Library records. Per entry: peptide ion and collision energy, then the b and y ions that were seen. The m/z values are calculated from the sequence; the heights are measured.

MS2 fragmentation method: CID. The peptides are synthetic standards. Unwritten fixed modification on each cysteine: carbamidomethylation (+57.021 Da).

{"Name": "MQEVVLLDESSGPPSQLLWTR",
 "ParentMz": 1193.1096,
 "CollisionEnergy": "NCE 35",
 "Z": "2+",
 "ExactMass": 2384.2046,
 "x": [389.1489,462.2459,488.2173,575.3300,587.2858,621.3355,688.4141,700.3698,729.3728,813.4539,816.4727,843.4283,903.5047,928.4808,949.5045,1000.5574,1057.5234,1063.5601,1097.6102,1127.5894,1144.5554,1154.6317,1231.5875,1241.6637,1288.6089,1328.6957,1385.6617,1457.7383,1482.7145,1569.7465,1572.7653,1685.8494,1697.8051,1798.9333,1810.8892,1898.0018,1923.9733,1997.0702],
 "h": [1,13,2,11,3,1,9,6,1,10,4,1,2,7,3,6,12,2,100,3,12,58,6,25,26,19,2,14,1,1,27,11,4,10,6,5,12,1],
 "ann": ["b3","y3","b4","y4","b5","y11^2+","y5","b6","y13^2+","b7","y6","y15^2+","y7","b8","y17^2+","y8","b9","y19^2+","y9","y20^2+","b10","y10","b11","y11","b12","y12","b13","y13","b14","b15","y14","y15","b16","y16","b17","y17","b18","y18"]}

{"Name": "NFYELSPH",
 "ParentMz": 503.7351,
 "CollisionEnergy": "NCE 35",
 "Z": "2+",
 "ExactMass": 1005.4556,
 "x": [156.0768,227.1264,253.1295,262.1186,340.1616,373.1794,425.1819,446.7136,453.2456,554.2245,582.2882,667.3086,745.3515,754.3406,851.3934,892.4199],
 "h": [3,1,5,29,22,4,17,6,14,9,25,16,100,4,1,1],
 "ann": ["y1","y4^2+","y2","b2","y3","y6^2+","b3","y7^2+","y4","b4","y5","b5","y6","b6","b7","y7"]}

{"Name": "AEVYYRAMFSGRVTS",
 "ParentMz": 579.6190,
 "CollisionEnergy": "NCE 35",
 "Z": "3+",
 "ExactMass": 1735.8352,
 "x": [201.0870,207.0975,260.1479,300.1554,303.6639,306.1660,377.1981,391.6952,427.2138,442.7184,462.2671,463.2187,478.2369,492.7340,519.2885,556.2875,566.2682,606.3206,609.7842,626.2820,637.8192,638.2950,716.3455,719.3508,753.3890,765.8798,768.8850,782.3832,816.4036,833.4063,853.4203,884.4294,955.4666,984.4608,1131.5292,1218.5612],
 "h": [9,1,1,6,1,1,6,2,3,4,3,5,12,13,5,8,11,12,3,1,13,11,3,66,12,5,100,1,10,2,3,1,4,3,1,1],
 "ann": ["b2","y2","y5^2+","b3","y6^2+","y3","y7^2+","b6^2+","b7^2+","y8^2+","y4","b4","y9^2+","b8^2+","y5","y10^2+","b9^2+","y6","b10^2+","b5","y11^2+","b11^2+","b12^2+","y12^2+","y7","b13^2+","y13^2+","b6","b14^2+","y14^2+","b7","y8","y9","b8","b9","b10"]}

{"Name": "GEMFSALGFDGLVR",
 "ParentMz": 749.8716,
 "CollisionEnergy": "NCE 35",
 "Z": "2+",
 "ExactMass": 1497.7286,
 "x": [274.1874,318.1118,382.2085,387.2714,438.7505,444.2929,465.1802,474.2691,552.2123,559.3198,591.3193,623.2494,656.8395,706.3882,721.3608,736.3334,763.4097,793.3549,876.4938,940.4233,947.5309,1034.5629,1055.4503,1112.4717,1181.6313,1225.5558,1312.6719,1324.6241],
 "h": [3,3,1,4,1,7,4,1,4,41,7,15,10,32,2,29,100,13,34,19,13,20,2,3,5,5,1,7],
 "ann": ["y2","b3","y7^2+","y3","y8^2+","y4","b4","y9^2+","b5","y5","y11^2+","b6","y12^2+","y6","y13^2+","b7","y7","b8","y8","b9","y9","y10","b10","b11","y11","b12","y12","b13"]}

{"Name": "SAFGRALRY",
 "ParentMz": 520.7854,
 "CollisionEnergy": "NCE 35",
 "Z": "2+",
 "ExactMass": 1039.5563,
 "x": [159.0764,182.0812,260.1373,295.6559,306.1448,338.1823,363.1663,368.2166,430.2485,441.7509,451.2664,477.2694,522.3035,590.3045,678.4045,703.3886,735.4260,859.4897,882.4944],
 "h": [2,18,26,1,2,41,1,4,100,10,7,5,1,3,1,20,1,4,1],
 "ann": ["b2","y1","b5^2+","b6^2+","b3","y2","b4","y6^2+","b8^2+","y7^2+","y3","y8^2+","y4","b6","y5","b7","y6","b8","y7"]}

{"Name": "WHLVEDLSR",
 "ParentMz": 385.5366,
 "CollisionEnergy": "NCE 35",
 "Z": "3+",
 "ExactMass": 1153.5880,
 "x": [175.1190,188.1212,219.1184,245.6346,262.1510,268.6526,310.1559,324.1455,333.1739,359.6901,375.2350,390.6874,416.2322,437.2296,447.2294,484.7616,490.2620,536.2980,619.3046,665.3406,780.3675,831.4570,893.4516],
 "h": [100,4,1,12,34,6,15,8,36,4,16,2,1,3,26,1,31,21,4,8,5,1,1],
 "ann": ["y1","y3^2+","b3^2+","y4^2+","y2","b4^2+","y5^2+","b2","b5^2+","y6^2+","y3","b6^2+","y7^2+","b3","b7^2+","y8^2+","y4","b4","y5","b5","b6","y7","b7"]}

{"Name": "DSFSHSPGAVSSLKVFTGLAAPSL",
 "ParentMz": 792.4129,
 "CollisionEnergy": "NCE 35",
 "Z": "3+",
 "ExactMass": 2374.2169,
 "x": [316.1867,331.1324,350.1347,387.2238,408.1696,437.1667,458.2609,493.2223,536.7383,552.3266,571.3450,574.2256,580.2543,628.3665,636.7964,652.3846,661.2576,700.8439,729.4141,745.4349,750.3781,758.3104,780.9534,809.4642,815.3318,823.9123,874.4361,876.4825,886.3690,901.5065,902.9468,959.4889,975.5510,985.4374,995.0074,1013.5520,1030.5260,1072.4694,1079.0524,1103.6459,1122.5684,1130.6023,1159.5015,1216.7300,1272.5854,1303.7620,1390.7941,1400.6804,1499.7489,1560.8995,1646.8173],
 "h": [12,1,1,4,1,1,1,1,1,1,1,1,1,2,1,1,1,1,1,1,1,1,2,1,1,2,4,1,1,1,2,13,1,2,26,1,100,1,1,1,1,1,1,1,1,1,1,1,1,1,1],
 "ann": ["y3","b6^2+","b3","y4","b8^2+","b4","y5","b10^2+","b11^2+","y11^2+","y6","b5","b12^2+","y7","b13^2+","y13^2+","b6","b14^2+","y8","y15^2+","b15^2+","b7","y16^2+","y17^2+","b8","b16^2+","b17^2+","y9","b9","y19^2+","b18^2+","b19^2+","y10","b10","b20^2+","y21^2+","b21^2+","b11","b22^2+","y11","b23^2+","y23^2+","b12","y12","b13","y13","y14","b14","b15","y16","b16"]}

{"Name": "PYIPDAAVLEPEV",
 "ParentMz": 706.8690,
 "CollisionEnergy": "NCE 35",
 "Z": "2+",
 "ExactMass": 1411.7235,
 "x": [247.1288,261.1234,344.1816,374.2074,471.2602,473.2242,586.2871,586.3083,657.3243,685.3767,728.3614,756.4138,827.4298,827.4509,940.5139,942.4778,1039.5306,1069.5564,1152.6146,1166.6093,1295.6519],
 "h": [3,4,69,12,2,31,52,52,14,68,55,9,76,76,63,3,19,100,1,1,2],
 "ann": ["y2","b2","y3","b3","b4","y4","b5","y5","b6","y6","b7","y7","b8","y8","b9","y9","y10","b10","y11","b11","b12"]}

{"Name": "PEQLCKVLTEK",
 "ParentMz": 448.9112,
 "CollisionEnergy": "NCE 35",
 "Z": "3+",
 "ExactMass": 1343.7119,
 "x": [147.1128,189.1052,227.1026,276.1554,295.1814,355.1612,359.2289,377.2031,378.6891,428.2233,439.2442,468.2453,490.2871,495.7863,535.2892,559.8156,589.3555,599.8105,624.3369,628.2759,717.4505,756.3709,855.4393,877.4811,968.5234,990.5652,1069.5710],
 "h": [12,1,27,4,9,33,12,34,8,40,19,20,76,20,6,82,66,21,100,31,14,22,4,4,3,3,1],
 "ann": ["y1","y3^2+","b2","y2","y5^2+","b3","y6^2+","y3","b6^2+","b7^2+","y7^2+","b4","y4","y8^2+","b9^2+","y9^2+","y5","b10^2+","y10^2+","b5","y6","b6","b7","y7","b8","y8","b9"]}

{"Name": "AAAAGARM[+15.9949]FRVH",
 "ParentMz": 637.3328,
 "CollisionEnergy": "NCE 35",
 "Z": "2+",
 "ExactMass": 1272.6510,
 "x": [214.1186,255.1452,285.1557,285.1613,342.1772,411.2463,413.2143,431.2292,432.2133,466.7478,495.2585,510.2638,558.3147,559.7980,566.2957,569.3154,601.8142,705.3501,716.3508,861.4512,863.4193,932.4883,989.5098,1019.5203,1060.5469,1118.5887,1131.5840],
 "h": [1,1,1,1,1,1,1,1,1,1,1,5,2,4,1,100,1,1,1,1,1,1,1,1,1,1,1],
 "ann": ["b3","y2","b4","b7^2+","b5","y3","b6","y6^2+","b9^2+","y7^2+","y8^2+","b10^2+","y4","b11^2+","y10^2+","b7","y11^2+","y5","b8","y6","b9","y7","y8","b10","y9","b11","y10"]}

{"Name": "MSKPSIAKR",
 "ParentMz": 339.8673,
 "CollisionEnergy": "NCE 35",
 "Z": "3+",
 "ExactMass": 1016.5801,
 "x": [152.1106,174.0910,175.1190,187.6292,219.0798,244.1712,266.1334,287.6872,303.2139,322.6754,336.2136,347.1747,358.1940,374.2510,400.2610,422.2415,443.7771,444.2275,487.3351,531.2595,574.3671,644.3436,671.4199,715.3807],
 "h": [1,1,10,3,5,2,1,2,8,2,1,1,2,14,31,3,100,50,2,1,2,1,16,1],
 "ann": ["y2^2+","b3^2+","y1","y3^2+","b2","y4^2+","b5^2+","y5^2+","y2","b6^2+","y6^2+","b3","b7^2+","y3","y7^2+","b8^2+","y8^2+","b4","y4","b5","y5","b6","y6","b7"]}

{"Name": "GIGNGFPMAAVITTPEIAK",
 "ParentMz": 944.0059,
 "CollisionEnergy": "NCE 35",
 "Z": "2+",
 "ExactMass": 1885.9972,
 "x": [331.2340,342.1772,399.1987,460.2766,546.2671,557.3293,622.8496,643.3198,658.3770,671.3760,744.9102,759.4247,774.3604,845.3975,858.9531,872.5088,915.4951,916.4346,971.5771,1015.5030,1042.6143,1113.6514,1128.5870,1229.6348,1244.6919,1330.6824,1341.7446,1427.7351,1488.8131,1545.8345,1556.7777,1659.8774,1669.8618,1716.8989,1740.8989],
 "h": [1,1,5,1,2,9,1,1,8,3,1,13,1,2,4,17,1,2,9,4,13,7,6,3,2,4,100,1,3,3,1,1,1,1,1],
 "ann": ["y3","b4","b5","y4","b6","y5","y12^2+","b7","y6","y13^2+","y14^2+","y7","b8","b9","y17^2+","y8","y18^2+","b10","y9","b11","y10","y11","b12","b13","y12","b14","y13","b15","y14","y15","b16","y16","b17","y17","b18"]}

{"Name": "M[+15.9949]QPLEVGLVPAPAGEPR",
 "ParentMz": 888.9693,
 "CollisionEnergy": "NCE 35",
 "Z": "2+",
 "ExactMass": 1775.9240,
 "x": [272.1717,276.1013,373.1540,401.2143,447.2456,458.2358,486.2381,529.2729,532.2984,615.2807,626.3256,646.3539,697.3628,714.3491,751.4223,771.3705,794.4155,815.4516,893.4839,983.5230,1006.5680,1063.5895,1080.5758,1151.6129,1162.6578,1248.6656,1291.7004,1319.7028,1376.7242,1404.7845,1501.8373,1505.7668,1602.8196,1629.8959],
 "h": [2,2,1,1,1,1,2,1,1,5,11,1,4,14,13,2,100,1,5,53,5,34,1,5,13,1,4,1,1,1,11,2,1,1],
 "ann": ["y2","b2","b3","y3","y9^2+","y4","b4","y5","y11^2+","b5","y6","y13^2+","y7","b6","y15^2+","b7","y8","y16^2+","y9","b9","y10","y11","b10","b11","y12","b12","y13","b13","b14","y14","y15","b15","b16","y16"]}